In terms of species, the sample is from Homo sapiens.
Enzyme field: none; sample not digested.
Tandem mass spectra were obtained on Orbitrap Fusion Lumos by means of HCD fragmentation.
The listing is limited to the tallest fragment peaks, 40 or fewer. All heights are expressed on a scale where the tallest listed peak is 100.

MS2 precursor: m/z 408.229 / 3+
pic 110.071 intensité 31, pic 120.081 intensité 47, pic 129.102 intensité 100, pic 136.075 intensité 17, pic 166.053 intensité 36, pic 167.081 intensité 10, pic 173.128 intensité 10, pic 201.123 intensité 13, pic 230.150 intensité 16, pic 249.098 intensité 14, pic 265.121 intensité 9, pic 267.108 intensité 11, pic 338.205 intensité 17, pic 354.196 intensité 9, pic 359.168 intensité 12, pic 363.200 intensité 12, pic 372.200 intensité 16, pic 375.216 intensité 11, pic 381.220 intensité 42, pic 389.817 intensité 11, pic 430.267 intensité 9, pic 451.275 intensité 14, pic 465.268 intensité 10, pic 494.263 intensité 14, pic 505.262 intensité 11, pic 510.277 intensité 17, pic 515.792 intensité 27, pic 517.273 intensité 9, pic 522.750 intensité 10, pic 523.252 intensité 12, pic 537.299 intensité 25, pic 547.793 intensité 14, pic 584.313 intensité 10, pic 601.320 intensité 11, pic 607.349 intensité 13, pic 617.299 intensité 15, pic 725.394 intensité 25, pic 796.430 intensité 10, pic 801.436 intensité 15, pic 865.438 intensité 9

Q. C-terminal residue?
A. M, methionine.

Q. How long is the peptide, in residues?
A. Number of residues: 10.

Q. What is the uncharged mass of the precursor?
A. By the relation M = (m/z − 1.00728) × 3, M is 1221.665 Da.

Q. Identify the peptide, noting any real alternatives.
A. {"KTKEELKTVM[Oxidation]": 0.99}

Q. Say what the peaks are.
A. 166.053 y1; 515.792 y9-CH4SO^2+; 230.150 b2; 801.436 y7-CH4SO; 494.263 y4; 547.793 y9^2+; 607.349 y5; 201.123 y2-CH4SO; 430.267 y4-CH4SO; 865.438 y7; 265.121 y2